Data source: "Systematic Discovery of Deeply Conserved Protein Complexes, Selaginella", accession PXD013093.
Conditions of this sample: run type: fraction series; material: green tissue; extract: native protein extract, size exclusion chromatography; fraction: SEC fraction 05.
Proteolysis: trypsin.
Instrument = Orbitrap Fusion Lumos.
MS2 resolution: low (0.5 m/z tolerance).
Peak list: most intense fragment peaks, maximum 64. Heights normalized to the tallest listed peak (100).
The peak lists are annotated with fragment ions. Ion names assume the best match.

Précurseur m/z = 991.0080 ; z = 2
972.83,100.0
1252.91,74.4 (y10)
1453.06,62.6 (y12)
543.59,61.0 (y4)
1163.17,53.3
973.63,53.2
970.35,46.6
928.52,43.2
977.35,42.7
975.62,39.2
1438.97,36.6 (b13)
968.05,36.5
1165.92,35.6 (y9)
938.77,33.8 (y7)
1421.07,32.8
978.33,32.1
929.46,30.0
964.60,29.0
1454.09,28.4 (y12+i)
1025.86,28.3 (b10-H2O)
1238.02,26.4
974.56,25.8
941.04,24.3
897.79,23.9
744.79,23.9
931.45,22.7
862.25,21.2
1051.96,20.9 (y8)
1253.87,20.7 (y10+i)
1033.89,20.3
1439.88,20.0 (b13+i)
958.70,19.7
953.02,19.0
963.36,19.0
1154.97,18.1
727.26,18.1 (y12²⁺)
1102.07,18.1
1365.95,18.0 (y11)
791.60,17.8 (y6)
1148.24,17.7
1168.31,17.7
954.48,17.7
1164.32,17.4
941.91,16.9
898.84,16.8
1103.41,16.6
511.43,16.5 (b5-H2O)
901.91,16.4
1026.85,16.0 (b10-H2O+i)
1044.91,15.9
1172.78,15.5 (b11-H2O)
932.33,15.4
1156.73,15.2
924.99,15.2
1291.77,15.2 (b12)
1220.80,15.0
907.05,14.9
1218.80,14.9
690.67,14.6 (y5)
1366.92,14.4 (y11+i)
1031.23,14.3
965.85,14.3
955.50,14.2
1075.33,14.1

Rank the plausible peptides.
ESVNVSLSNLM[Oxidation]TFPWIK
Conf.: near certain

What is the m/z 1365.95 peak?
Ion y11 is the peak at m/z 1365.95: the last 11 residues (LSNLMTFPWIK), charge 1+.

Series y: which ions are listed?
y4, y5, y6, y7, y8, y9, y10, y11 and y12.